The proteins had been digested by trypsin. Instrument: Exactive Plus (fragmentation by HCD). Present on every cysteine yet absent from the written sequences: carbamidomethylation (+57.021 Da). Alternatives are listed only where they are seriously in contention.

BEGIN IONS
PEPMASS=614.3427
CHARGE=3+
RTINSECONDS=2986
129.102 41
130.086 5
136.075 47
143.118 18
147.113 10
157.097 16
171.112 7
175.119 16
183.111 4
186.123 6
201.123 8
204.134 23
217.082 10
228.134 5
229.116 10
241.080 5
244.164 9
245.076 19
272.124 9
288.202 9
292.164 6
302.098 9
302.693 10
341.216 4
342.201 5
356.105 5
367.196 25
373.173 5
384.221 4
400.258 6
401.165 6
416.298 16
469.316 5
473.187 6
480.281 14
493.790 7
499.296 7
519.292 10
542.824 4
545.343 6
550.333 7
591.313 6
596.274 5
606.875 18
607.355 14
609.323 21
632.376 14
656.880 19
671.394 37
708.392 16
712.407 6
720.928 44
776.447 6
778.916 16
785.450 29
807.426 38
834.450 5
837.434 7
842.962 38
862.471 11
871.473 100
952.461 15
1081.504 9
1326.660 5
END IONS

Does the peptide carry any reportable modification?
No modifications to list.

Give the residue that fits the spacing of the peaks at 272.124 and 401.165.
Gap 129.041: glutamate (E), residue mass 129.043.

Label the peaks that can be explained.
129.102: a(2) | 130.086: y(1)-NH3 | 143.118: int(IG-CO) | 147.113: y(1) | 157.097: b(2) | 171.112: int(IG) | 201.123: int(EV-CO) | 217.082: int(DE-CO) | 229.116: int(EV) | 245.076: int(DE) | 272.124: b(3) | 302.098: int(GDE) | 342.201: int(VEI) | 373.173: a(4) | 401.165: b(4) | 416.298: y(3) | 473.187: int(DEVE) | 493.790: y(8) 2+ | 545.343: y(4) | 550.333: y(9) 2+ | 606.875: y(10) 2+ | 671.394: y(11) 2+ | 720.928: y(12) 2+ | 776.447: y(13)-H2O 2+ | 785.450: y(13) 2+ | 834.450: y(14)-NH3 2+ | 837.434: b(8)-H2O | 842.962: y(14) 2+ | 862.471: y(15)-H2O 2+ | 871.473: y(15) 2+

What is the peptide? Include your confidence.
VGDEVEIIGLRDEIRK
P(correct): 0.99
Close rivals: n/a

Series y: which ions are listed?
y1, y3, y4, y8, y9, y10, y11, y12, y13, y14 and y15.

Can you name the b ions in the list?
b2, b3 and b4.

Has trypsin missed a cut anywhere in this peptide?
2 missed: after R11 and R15.

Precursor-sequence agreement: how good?
Theory gives m/z 614.3424; the error is then +0.5 ppm.